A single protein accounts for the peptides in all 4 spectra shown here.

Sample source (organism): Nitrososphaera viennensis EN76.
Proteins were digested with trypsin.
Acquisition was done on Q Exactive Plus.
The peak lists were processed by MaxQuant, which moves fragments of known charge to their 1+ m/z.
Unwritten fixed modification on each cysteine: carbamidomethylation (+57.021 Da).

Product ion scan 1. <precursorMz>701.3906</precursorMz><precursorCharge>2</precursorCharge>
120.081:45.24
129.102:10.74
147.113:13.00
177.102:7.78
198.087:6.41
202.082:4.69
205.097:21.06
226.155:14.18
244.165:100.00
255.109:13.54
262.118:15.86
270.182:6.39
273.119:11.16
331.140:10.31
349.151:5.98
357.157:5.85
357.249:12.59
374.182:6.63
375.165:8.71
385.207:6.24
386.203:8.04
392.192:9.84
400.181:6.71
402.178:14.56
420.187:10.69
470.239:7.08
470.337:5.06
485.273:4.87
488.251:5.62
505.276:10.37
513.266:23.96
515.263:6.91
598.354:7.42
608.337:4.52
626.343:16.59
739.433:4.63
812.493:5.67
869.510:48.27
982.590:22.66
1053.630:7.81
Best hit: FGGSALGADGVLIPK (secure, 99%)
Peaks accounted for: 147.113 y1, 244.165 y2, 357.249 y3, 470.337 y4, 812.493 y8, 869.510 y9, 982.590 y10, 1053.630 y11, 205.097 b2, 262.118 b3, 349.151 b4, 420.187 b5, 129.102 y1-H2O, 226.155 y2-H2O, 331.140 b4-H2O, 402.178 b5-H2O, 515.263 b6-H2O, 177.102 a2, 392.192 a5, 202.082 int(GGS), 270.182 int(GVL), 273.119 int(GGSA), 385.207 int(DGVL), 120.081 imm. F

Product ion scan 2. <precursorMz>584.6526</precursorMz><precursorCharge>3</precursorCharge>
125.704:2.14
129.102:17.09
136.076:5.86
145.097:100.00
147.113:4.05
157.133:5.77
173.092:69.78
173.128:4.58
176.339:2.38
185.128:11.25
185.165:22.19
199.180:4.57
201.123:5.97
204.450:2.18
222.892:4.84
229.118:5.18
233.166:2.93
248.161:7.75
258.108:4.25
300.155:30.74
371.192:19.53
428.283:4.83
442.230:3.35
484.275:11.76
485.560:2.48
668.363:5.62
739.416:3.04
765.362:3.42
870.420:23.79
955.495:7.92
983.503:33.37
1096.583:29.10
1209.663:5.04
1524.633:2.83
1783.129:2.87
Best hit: TAADIAIILSDKYETK (secure, 99%)
Peaks accounted for: 147.113 y1, 248.161 y2, 668.363 y5, 870.420 y7, 983.503 y8, 1096.583 y9, 1209.663 y10, 173.092 b2, 129.102 y1-H2O, 145.097 a2, 157.133 int(IA-CO), 173.128 int(LS-CO), 185.128 int(IA), 201.123 int(LS), 229.118 int(DI), 258.108 int(AAD), 300.155 int(ADI), 371.192 int(AADI), 136.076 imm. Y

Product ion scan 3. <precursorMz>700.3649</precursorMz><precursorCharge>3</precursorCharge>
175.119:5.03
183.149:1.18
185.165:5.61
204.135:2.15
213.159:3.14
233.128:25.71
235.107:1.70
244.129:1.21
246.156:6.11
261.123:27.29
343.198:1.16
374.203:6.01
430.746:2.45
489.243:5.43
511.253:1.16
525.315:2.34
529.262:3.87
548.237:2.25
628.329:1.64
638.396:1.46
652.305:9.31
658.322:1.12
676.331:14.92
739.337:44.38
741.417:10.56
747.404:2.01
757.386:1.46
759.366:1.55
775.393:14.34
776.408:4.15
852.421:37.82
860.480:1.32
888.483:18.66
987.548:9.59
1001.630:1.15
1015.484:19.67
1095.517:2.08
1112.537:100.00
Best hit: IVKDGLDFVPYLSYNEAR (secure, 99%)
Peaks accounted for: 175.119 y1, 246.156 y2, 489.243 y4, 652.305 y5, 739.337 y6, 852.421 y7, 1015.484 y8, 1112.537 y9, 213.159 b2, 741.417 b7, 888.483 b8, 987.548 b9, 1095.517 y9-NH3, 185.165 a2, 233.128 int(PY-CO), 244.129 int(KD), 261.123 int(PY), 343.198 int(VKD)

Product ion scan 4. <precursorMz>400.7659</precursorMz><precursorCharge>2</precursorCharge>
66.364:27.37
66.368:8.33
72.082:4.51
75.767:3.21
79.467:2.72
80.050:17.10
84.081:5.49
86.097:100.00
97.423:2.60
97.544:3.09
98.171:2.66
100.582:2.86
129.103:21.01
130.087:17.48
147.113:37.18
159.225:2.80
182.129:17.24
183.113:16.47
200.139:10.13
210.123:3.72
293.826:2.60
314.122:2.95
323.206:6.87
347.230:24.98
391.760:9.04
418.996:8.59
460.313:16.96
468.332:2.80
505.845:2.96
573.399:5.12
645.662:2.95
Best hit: QVIISLK (probable, 95%)
Peaks accounted for: 147.113 y1, 347.230 y3, 460.313 y4, 573.399 y5, 129.103 y1-H2O, 130.087 y1-NH3, 210.123 b2-H2O, 323.206 b3-H2O, 200.139 a2, 391.760 precursor-H2O++, 72.082 imm. V, 84.081 imm. K-NH3, 86.097 imm. L/I

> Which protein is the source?
Putative aspartokinase (NVIE_021110, A0A060HLL3).

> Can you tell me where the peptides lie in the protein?
FGGSALGADGVLIPK (11-25), QVIISLK (109-115), TAADIAIILSDKYETK (223-238), IVKDGLDFVPYLSYNEAR (254-271).

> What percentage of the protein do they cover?
In residues: 56 of 481, or 12%.